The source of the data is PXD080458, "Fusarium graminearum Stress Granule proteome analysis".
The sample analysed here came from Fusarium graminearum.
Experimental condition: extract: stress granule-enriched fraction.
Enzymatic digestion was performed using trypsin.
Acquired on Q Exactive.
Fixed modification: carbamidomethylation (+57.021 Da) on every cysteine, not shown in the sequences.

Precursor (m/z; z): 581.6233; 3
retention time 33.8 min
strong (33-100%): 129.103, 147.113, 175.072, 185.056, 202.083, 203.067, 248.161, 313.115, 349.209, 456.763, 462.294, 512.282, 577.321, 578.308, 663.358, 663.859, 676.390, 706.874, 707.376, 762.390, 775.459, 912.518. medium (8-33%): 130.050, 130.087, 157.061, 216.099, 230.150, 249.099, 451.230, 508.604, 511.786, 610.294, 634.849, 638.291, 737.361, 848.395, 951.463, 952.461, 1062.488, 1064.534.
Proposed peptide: DSQSGLDQHVVDITTK, secure, 99%
Calculated mass: 1741.8483 Da
Backbone bonds with an ion: 13 of 15
Protein's organism: Gibberella zeae
Assignments: 147.11: y(1), 248.16: y(2), 349.21: y(3), 462.29: y(4), 577.32: y(5), 676.39: y(6), 775.46: y(7), 912.52: y(8), 456.76: y(8) 2+, 578.31: y(10) 2+, 634.85: y(11) 2+, 663.36: y(12) 2+, 706.87: y(13) 2+, 203.07: b(2), 129.10: y(1)-H2O, 130.09: y(1)-NH3, 230.15: y(2)-H2O, 511.79: y(9)-H2O 2+, 512.28: y(9)-NH3 2+, 762.39: y(14)-NH3 2+, 185.06: b(2)-H2O, 313.12: b(3)-H2O, 175.07: a(2), 216.10: int(SQ), 451.23: int(HVVD), 663.86: y(12) 2+ iso1, 707.38: y(13) 2+ iso1